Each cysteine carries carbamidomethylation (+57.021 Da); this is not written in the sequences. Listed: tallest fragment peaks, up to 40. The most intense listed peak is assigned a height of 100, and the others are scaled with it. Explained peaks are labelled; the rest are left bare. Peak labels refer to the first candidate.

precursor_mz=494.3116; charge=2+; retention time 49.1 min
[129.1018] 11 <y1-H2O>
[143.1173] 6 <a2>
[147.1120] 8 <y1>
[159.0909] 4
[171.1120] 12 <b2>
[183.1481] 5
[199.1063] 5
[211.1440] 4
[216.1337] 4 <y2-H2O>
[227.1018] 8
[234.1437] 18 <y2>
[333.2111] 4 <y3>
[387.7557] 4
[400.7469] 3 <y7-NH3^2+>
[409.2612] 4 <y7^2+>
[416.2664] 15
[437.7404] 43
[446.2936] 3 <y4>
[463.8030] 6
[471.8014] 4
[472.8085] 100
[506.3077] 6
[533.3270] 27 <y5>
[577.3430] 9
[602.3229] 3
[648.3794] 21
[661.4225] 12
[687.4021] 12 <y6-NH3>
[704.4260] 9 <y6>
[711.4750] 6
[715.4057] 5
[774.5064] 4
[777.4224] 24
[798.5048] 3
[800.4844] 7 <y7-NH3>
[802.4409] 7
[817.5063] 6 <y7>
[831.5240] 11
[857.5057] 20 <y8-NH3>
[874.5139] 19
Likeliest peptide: LGLK(carb)SLVSK (0.55); else LGIK(carb)SLVSK (0.20); else (carb)-LGLKSLVSK (0.15)
Observed mass: 986.609 Da

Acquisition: Sample: Homo sapiens. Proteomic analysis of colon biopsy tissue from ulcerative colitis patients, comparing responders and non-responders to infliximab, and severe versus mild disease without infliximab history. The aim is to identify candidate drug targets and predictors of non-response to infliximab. The sample: material: colon biopsy tissue; clinical group: severe ulcerative colitis; treatment: none (no infliximab history). Digested with trypsin. Precursors were fragmented using HCD; instrument: Orbitrap Exploris 480.